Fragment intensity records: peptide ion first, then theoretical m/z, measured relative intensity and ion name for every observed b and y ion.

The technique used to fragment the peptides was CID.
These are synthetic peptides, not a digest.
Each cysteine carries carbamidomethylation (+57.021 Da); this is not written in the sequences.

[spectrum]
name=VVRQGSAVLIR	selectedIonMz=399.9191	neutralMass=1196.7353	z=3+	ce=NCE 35
175.119/10 y1
199.144/9 b2
201.147/7 y3++
242.156/1 b4++
250.681/14 y4++
286.200/4 y5++
288.203/27 y2
314.182/8 b6++
329.716/2 y6++
349.701/20 b7++
355.245/5 b3
401.287/5 y3
455.777/8 b9++
483.304/2 b4
500.355/100 y4
512.319/2 b10++
540.325/5 b5
549.841/11 y10++
571.393/14 y5
627.357/6 b6
658.425/1 y6
698.394/21 b7
797.463/4 b8

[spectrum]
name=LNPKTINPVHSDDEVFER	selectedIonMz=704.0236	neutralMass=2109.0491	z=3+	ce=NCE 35
226.119/5 y3++
228.134/9 b2
439.758/5 b8++
451.230/4 y3
550.298/5 y4
554.330/5 b5
557.822/20 b10++
567.247/59 y9++
601.338/2 b11++
616.781/4 y10++
658.852/5 b12++
665.307/16 y11++
667.414/4 b6
679.341/12 y5
716.365/4 b13++
722.329/12 y12++
778.871/11 y13++
781.457/16 b7
794.368/5 y6
829.394/46 y14++
830.420/12 b15++
893.442/7 y15++
909.395/9 y7
941.968/100 y16++
968.476/4 b17++
977.578/16 b9
996.427/30 y8
998.990/4 y17++
1133.486/34 y9
1329.607/2 y11

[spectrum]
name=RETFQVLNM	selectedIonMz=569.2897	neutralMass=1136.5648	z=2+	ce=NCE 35
264.101/45 y2
286.151/1 b2
377.185/24 y3
381.201/12 b6++
387.199/4 b3
437.743/36 b7++
476.254/24 y4
494.764/52 b8++
534.267/15 b4
604.312/4 y5
662.326/27 b5
751.381/4 y6
761.394/70 b6
852.428/1 y7
874.478/100 b7
988.521/27 b8

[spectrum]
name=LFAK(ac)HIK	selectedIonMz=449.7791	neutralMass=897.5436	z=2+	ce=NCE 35
147.113/6 y1
260.197/6 y2
261.160/19 b2
284.184/1 y4++
320.184/9 b5++
332.197/5 b3
376.726/1 b6++
393.237/30 y6++
397.256/7 y3
502.302/2 b4
567.361/14 y4
638.398/100 y5
639.361/30 b5
752.445/16 b6
785.467/10 y6

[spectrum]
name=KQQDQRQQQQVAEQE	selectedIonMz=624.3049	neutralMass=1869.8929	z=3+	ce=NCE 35
276.119/10 y2
405.162/4 y3
476.199/10 y4
500.246/3 b4
520.765/5 b8++
575.267/26 y5
584.794/6 b9++
648.824/9 b10++
686.334/3 y11++
698.358/77 b11++
703.326/2 y6
733.877/78 b12++
798.398/100 b13++
807.877/2 y13++
862.427/100 b14++
871.906/1 y14++

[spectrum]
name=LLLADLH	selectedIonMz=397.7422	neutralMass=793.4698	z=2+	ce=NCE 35
227.175/42 b2
228.116/3 y4++
269.161/5 y2
284.658/5 y5++
340.259/9 b3
341.200/4 y6++
384.188/3 y3
411.297/1 b4
455.225/15 y4
526.324/3 b5
568.309/100 y5
681.393/3 y6

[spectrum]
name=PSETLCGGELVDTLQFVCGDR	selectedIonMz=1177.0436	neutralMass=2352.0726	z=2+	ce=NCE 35
347.167/3 y3
415.182/3 b4
507.198/36 y4
528.266/5 b5
606.266/23 y5
688.297/5 b6
711.856/2 y12++
745.319/2 b7
753.335/55 y6
802.340/5 b8
804.888/1 y14++
881.393/41 y7
913.414/13 y16++
931.383/22 b9
969.956/2 y17++
994.477/22 y8
1044.467/23 b10
1085.001/3 y19++
1095.525/57 y9
1143.535/38 b11
1210.552/100 y10
1258.562/35 b12
1309.620/40 y11
1359.610/6 b13
1422.705/33 y12
1472.694/10 b14
1551.747/6 y13
1600.752/12 b15
1608.769/11 y14
1665.790/31 y15
1747.821/4 b16
1825.821/14 y16
1846.889/9 b17
1938.905/4 y17

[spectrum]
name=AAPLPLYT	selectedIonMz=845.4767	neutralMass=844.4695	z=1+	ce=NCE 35
283.129/5 y2
353.218/3 b4
493.266/72 y4
563.355/13 b6
703.403/100 y6
726.419/62 b7

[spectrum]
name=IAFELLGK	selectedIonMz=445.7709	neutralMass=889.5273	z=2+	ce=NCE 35
185.128/28 b2
204.134/5 y2
317.218/3 y3
332.197/5 b3
353.710/6 y6++
389.229/2 y7++
430.302/5 y4
461.239/1 b4
559.345/9 y5
574.324/3 b5
687.408/5 b6
706.413/100 y6
777.451/16 y7

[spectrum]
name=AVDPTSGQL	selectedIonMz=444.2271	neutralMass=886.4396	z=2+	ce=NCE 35
132.102/18 y1
171.113/16 b2
260.160/62 y2
286.140/46 b3
317.182/27 y3
383.193/7 b4
404.214/42 y4
484.240/61 b5
505.262/7 y5
571.272/47 b6
602.314/57 y6
628.294/7 b7
717.341/35 y7
756.352/100 b8

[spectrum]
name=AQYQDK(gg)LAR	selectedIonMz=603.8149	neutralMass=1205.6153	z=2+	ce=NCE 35
175.119/7 y1
200.103/17 b2
246.156/18 y2
301.193/3 y4++
359.240/24 y3
363.166/9 b3
422.735/11 y6++
424.698/7 b6++
481.241/18 b7++
491.225/61 b4
504.267/100 y7++
516.759/10 b8++
568.296/22 y8++
716.405/33 y5
844.464/34 y6
848.390/18 b6
961.474/15 b7
1007.527/69 y7
1032.511/19 b8

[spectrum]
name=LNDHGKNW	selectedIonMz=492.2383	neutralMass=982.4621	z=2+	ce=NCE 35
205.097/41 y1
228.134/26 b2
252.632/5 y4++
319.140/45 y2
321.161/29 y5++
333.172/10 b6++
343.161/39 b3
378.675/47 y6++
390.193/72 b7++
435.696/90 y7++
447.235/14 y3
480.220/38 b4
504.257/49 y4
537.242/16 b5
641.315/83 y5
665.337/100 b6
756.342/55 y6
779.379/31 b7
870.385/7 y7

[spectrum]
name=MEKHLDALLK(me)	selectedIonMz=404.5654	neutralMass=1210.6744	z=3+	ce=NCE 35
161.128/6 y1
261.090/10 b2
263.626/4 b4++
274.213/10 y2
320.168/15 b5++
343.726/17 y6++
377.681/33 b6++
387.297/19 y3
389.185/57 b3
412.255/48 y7++
458.334/39 y4
469.742/9 b8++
476.303/55 y8++
526.244/14 b4
540.824/100 y9++
573.361/40 y5
639.328/1 b5
686.445/12 y6
823.504/12 y7
825.392/1 b7
938.476/1 b8

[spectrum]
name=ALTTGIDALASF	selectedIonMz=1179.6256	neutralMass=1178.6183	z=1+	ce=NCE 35
444.245/2 b5
508.277/1 y5
557.329/3 b6
623.304/7 y6
672.356/10 b7
743.393/34 b8
793.409/7 y8
856.477/67 b9
894.457/11 y9
927.515/100 b10
995.504/18 y10
1014.547/80 b11
1108.589/2 y11